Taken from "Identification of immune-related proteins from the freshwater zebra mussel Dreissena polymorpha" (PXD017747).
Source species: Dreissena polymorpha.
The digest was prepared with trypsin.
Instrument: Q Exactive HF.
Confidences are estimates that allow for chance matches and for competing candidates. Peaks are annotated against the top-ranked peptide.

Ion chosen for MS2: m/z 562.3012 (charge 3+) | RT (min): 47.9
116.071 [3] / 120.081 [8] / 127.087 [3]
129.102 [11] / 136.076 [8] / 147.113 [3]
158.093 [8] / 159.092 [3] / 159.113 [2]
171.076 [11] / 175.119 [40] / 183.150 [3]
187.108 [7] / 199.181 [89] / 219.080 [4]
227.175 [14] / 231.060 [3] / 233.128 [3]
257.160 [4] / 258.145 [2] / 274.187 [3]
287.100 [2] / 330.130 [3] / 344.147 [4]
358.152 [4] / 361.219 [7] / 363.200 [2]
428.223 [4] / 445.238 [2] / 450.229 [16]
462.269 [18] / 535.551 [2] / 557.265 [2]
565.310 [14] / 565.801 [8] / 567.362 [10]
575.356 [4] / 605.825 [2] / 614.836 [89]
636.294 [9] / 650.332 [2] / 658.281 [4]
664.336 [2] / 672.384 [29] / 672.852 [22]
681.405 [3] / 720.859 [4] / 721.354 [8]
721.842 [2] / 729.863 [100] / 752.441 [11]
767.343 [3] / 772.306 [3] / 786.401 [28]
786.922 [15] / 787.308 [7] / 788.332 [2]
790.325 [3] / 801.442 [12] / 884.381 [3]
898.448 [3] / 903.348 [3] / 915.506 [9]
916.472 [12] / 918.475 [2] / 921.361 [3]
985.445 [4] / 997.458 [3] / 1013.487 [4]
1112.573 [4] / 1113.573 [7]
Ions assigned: 175.12 y1 | 274.19 y2 | 361.22 y3 | 462.27 y4 | 575.36 y5 | 801.44 y7 | 916.47 y8 | 565.31 y10++ | 614.84 y11++ | 729.86 y13++ | 786.40 y14++ | 227.18 b2 | 1013.49 b9 | 158.09 y1-NH3 | 257.16 y2-NH3 | 445.24 y4-NH3 | 450.23 y8-NH3++ | 1112.57 y10-NH3 | 605.83 y11-H2O++ | 720.86 y13-H2O++ | 721.35 y13-NH3++ | 199.18 a2 | 159.11 internal SV-CO | 187.11 internal SV | 231.06 internal DD | 330.13 internal DDV | 344.15 internal IDD | 428.22 internal DVGR
Peptide candidates:
#1 LIDDVGRDEPITSVR, 99%
Chemical formula: C71H121N21O26 | Calculated mass: 1683.8792 Da | Precursor mass error: +1.5 ppm | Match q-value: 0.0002 | Observed mass: 1683.882 Da | Stretches of unproven order: G6-R7